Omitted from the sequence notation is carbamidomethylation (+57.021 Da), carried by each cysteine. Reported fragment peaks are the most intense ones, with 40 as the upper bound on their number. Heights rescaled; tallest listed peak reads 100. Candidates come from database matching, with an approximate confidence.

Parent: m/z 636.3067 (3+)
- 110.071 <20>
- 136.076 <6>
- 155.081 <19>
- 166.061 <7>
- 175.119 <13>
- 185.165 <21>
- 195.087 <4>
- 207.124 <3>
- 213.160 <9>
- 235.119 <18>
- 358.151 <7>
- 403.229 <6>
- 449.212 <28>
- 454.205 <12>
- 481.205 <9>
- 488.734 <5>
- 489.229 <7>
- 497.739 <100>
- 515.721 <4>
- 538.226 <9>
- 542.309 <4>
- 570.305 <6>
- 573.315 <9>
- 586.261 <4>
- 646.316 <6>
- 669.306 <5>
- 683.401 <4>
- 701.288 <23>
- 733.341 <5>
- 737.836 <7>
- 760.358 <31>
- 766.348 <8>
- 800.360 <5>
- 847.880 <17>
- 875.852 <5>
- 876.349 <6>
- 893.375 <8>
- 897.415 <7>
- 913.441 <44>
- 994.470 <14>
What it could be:
* IVYGHLDDPHNQDIDR (confidence 99%)
Error: +0.7 ppm | Matched intensity: 77% | Bond coverage: 10 of 15 | Precursor neutral mass: 1905.898 Da | Order not fixed by the main ion series: I1-V2, L6-D8, Q12-D13, I14-D15
Explained peaks:
110.071  imm H
136.076  imm Y
175.119  y1
185.165  a2
195.087  int. GH
207.124  int. PH-CO
213.160  b2
235.119  int. PH
358.151  int. YGH
403.229  y3
449.212  y7 2+
481.205  int. HLDD
488.734  y8-H2O 2+
489.229  y8-NH3 2+
497.739  y8 2+
542.309  a5
570.305  b5
646.316  y5
669.306  y11 2+
737.836  y12 2+
760.358  y6
766.348  y13 2+
847.880  y14 2+
897.415  y7
913.441  b8
994.470  y8

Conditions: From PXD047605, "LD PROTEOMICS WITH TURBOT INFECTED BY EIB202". The sample is from Scophthalmus maximus. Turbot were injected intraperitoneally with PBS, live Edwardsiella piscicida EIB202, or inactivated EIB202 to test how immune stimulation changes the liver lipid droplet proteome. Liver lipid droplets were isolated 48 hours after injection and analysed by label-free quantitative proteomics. Sample conditions: material: liver lipid droplets; time: 48 hours post-injection; treatment: PBS injection (control). Enzyme used for proteolysis: trypsin. Mass spectrometer: Q Exactive HF. Fragmentation method: HCD.